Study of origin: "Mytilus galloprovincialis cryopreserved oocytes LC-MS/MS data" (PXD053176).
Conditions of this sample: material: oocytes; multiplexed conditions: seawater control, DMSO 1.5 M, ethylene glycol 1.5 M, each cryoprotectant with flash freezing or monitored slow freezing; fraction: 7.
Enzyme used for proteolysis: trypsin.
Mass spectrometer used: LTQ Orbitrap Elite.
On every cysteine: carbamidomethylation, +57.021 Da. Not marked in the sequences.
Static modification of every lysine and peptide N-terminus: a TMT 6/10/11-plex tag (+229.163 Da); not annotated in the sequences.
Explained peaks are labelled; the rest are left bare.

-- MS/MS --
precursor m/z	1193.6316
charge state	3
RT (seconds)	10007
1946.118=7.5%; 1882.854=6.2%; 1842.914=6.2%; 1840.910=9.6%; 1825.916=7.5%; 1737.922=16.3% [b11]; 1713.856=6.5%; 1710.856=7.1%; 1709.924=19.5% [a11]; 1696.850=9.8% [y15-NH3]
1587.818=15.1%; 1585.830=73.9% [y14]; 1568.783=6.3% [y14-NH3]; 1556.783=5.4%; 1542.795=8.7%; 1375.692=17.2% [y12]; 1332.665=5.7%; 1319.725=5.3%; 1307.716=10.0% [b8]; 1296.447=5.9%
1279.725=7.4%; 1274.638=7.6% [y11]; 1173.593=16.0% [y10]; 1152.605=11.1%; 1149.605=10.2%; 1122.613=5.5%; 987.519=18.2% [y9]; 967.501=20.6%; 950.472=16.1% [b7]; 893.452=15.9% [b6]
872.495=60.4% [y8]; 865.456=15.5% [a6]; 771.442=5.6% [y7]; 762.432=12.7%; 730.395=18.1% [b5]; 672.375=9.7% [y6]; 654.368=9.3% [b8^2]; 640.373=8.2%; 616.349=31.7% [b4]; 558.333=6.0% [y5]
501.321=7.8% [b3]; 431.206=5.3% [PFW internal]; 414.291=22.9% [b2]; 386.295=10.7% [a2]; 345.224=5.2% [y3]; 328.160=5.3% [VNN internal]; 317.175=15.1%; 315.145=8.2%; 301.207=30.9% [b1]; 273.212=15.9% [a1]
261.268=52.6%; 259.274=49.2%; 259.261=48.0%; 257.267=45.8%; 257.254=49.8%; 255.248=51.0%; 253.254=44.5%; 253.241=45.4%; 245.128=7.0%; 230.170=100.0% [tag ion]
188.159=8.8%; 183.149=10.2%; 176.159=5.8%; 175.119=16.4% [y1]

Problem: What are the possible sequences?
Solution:
* AISDNYGKPFWQQPITTWDTVNNVGLR (99%)

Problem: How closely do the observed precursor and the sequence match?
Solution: Using the theoretical m/z of 1193.6314, one obtains an error of +0.2 ppm.

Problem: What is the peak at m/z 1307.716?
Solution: The ion at m/z 1307.716 is b8, corresponding to the first 8 residues (AISDNYGK), charge 1+.

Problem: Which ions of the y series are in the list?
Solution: y1, y3, y5, y6, y7, y8, y9, y10, y11, y12 and y14.